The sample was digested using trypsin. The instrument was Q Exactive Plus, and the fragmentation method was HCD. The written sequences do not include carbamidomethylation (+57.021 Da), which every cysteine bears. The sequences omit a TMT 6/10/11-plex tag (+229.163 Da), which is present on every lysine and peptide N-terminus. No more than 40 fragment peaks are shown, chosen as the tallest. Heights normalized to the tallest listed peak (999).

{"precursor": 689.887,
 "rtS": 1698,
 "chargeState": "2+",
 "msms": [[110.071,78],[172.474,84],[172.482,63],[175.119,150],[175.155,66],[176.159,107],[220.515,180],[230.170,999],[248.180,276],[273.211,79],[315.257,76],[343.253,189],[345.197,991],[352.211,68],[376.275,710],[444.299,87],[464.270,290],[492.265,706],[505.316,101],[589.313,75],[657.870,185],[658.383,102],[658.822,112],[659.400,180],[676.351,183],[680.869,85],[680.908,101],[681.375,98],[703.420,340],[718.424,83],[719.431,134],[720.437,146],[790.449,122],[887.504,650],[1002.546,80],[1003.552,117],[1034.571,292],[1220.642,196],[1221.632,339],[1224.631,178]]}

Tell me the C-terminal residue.
K, that is, lysine.

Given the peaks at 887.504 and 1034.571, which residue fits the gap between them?
It works out to 147.067, which fits phenylalanine (F) (residue mass 147.068).

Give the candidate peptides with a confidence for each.
DFPSPTEK
ID confidence: 99%

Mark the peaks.
230.170: whole tag; 345.197: b1; 376.275: y1; 492.265: b2; 887.504: y6; 703.420: y4; 1034.571: y7; 464.270: a2; 676.351: b4; 790.449: y5; 505.316: y2; 681.375: precursor-NH3++; 680.869: precursor-H2O++; 589.313: b3; 352.211: y4++